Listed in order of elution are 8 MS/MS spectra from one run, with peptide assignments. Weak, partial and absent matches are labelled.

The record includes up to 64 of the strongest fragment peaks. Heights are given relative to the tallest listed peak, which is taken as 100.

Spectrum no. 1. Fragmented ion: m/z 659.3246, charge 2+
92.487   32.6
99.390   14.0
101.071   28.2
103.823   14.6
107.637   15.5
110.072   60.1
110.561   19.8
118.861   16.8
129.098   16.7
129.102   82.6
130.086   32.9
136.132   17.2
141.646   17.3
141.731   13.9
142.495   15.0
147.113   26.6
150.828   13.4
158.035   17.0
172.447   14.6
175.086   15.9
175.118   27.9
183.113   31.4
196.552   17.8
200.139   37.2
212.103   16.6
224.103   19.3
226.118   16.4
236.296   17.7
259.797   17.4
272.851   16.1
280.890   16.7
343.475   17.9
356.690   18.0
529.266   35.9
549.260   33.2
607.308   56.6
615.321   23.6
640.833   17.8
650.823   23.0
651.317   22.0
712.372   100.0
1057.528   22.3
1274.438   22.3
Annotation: none made
Candidate peptides: unidentified
Neutral mass: 1316.635 Da

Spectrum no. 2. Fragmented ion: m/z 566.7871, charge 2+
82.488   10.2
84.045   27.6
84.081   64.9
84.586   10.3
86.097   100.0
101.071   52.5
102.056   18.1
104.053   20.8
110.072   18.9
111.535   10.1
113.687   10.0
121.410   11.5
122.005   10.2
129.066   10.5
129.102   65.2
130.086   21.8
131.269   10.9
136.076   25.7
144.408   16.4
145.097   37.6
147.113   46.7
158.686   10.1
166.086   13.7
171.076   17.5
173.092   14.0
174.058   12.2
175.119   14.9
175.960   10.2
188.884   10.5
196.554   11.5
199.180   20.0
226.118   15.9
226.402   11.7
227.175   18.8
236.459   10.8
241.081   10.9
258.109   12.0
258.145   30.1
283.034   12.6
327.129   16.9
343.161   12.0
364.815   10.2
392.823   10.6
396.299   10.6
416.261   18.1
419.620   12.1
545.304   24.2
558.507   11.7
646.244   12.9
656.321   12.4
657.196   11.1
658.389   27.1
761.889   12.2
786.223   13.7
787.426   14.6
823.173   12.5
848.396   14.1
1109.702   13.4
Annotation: none made
Candidate peptides: no reliable match
Neutral mass: 1131.560 Da

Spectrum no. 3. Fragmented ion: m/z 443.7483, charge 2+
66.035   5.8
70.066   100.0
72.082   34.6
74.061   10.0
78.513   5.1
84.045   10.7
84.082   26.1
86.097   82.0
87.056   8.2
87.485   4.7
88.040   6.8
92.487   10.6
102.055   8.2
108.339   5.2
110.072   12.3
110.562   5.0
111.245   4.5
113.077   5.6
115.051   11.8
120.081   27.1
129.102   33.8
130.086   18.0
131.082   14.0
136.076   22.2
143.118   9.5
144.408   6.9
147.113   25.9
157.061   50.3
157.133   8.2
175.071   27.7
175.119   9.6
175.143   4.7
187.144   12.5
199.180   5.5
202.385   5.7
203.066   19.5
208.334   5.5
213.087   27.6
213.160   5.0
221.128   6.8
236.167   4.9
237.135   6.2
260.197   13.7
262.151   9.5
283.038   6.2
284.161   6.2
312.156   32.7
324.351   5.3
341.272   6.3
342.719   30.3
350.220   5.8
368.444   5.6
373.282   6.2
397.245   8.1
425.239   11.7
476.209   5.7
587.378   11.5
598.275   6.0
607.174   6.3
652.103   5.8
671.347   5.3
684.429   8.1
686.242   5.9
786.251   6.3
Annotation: 147.113 y1 +K | 260.197 y2 +L | 373.282 y3 +I | 587.378 y5 +DV | 684.429 y6 +P | 342.719 y6++ | 203.066 b2 +SD | 129.102 y1-H2O | 130.086 y1-NH3 | 175.071 a2 | 213.087 internal-DP | 213.160 internal-VI | 312.156 internal-PDV | 425.239 internal-PDVI | 70.066 imm P | 72.082 imm V | 84.082 imm K-NH3 | 86.097 imm L/I | 88.040 imm D
Candidate peptides:
- SDPDVILK (moderate, 75%)
Neutral mass: 885.482 Da

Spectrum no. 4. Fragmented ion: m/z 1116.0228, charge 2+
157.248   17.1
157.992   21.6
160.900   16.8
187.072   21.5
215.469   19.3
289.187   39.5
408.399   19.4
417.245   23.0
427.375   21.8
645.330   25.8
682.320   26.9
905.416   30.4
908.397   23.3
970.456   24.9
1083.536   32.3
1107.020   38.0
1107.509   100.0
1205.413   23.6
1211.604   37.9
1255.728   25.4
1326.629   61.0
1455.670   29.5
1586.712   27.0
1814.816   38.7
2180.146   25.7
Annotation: 289.187 y3 +AAK | 417.245 y4 +Q | 645.330 y6 +NN | 905.416 y8 +EM | 970.456 b8 | 1083.536 b9 +L | 1211.604 b10 +Q | 1326.629 b11 +D | 1455.670 b12 +E | 1586.712 b13 +M | 1107.020 precursor-H2O++ | 1107.509 precursor-NH3++
Candidate peptides:
- QAQLERDELQDEMNNQAAK (strong, 90%)
Bond coverage: 8 of 18
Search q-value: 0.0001
Source protein: Myosin-9 (MYH9, A0A671YF00)
Neutral mass: 2230.031 Da

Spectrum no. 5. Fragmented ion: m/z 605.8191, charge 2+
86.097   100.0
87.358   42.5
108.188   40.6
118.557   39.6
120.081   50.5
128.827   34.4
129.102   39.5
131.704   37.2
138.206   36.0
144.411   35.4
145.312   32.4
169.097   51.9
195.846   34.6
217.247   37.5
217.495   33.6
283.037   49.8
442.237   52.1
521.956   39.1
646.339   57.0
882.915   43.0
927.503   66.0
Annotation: 646.339 y6 | 927.503 y9 +PAI | 169.097 b2 +AP | 129.102 y1-H2O | 86.097 imm L/I
Candidate peptides:
- APDPAIAEIGEK (moderate, 80%)
Neutral mass: 1209.624 Da

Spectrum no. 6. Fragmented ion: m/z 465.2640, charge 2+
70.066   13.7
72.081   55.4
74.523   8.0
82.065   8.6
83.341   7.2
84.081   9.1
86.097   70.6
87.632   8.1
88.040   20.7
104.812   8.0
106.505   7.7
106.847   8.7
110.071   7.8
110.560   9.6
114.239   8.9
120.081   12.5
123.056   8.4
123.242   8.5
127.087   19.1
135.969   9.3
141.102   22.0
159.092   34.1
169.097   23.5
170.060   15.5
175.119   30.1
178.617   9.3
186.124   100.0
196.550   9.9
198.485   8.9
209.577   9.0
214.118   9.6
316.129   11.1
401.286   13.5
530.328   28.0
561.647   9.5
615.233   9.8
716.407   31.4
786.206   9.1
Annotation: 175.119 y1 +R | 401.286 y3 +IL | 530.328 y4 +E | 716.407 y5 +W | 214.118 b2 +NV | 186.124 a2 | 316.129 internal-WE | 72.081 imm V | 86.097 imm L/I | 159.092 imm W
Candidate peptides:
- NVWEILR (weak, 60%)
Neutral mass: 928.513 Da

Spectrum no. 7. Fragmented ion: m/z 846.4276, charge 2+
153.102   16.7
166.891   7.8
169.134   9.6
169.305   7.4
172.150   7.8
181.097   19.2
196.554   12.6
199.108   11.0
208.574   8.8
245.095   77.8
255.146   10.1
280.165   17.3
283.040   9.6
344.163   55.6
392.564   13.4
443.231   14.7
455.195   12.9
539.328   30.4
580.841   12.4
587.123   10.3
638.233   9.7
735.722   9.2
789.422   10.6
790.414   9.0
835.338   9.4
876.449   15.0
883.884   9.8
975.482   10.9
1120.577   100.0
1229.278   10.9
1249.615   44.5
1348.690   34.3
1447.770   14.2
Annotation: none made
Candidate peptides: no peptide assigned
Neutral mass: 1690.841 Da

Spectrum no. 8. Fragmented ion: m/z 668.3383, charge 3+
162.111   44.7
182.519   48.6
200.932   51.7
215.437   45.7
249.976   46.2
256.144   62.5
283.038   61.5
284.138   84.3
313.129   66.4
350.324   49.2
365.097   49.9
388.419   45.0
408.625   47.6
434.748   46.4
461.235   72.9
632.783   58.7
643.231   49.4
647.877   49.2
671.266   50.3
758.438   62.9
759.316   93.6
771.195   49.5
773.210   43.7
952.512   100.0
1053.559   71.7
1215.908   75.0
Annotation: none made
Candidate peptides: unidentified
Neutral mass: 2001.993 Da

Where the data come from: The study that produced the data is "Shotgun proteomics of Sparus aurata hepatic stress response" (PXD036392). Sample organism: Sparus aurata. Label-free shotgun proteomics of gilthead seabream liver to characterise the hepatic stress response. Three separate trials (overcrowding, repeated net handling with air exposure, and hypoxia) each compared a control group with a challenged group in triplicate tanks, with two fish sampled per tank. Proteins were proteolysed with trypsin. The instrument used was Q Exactive.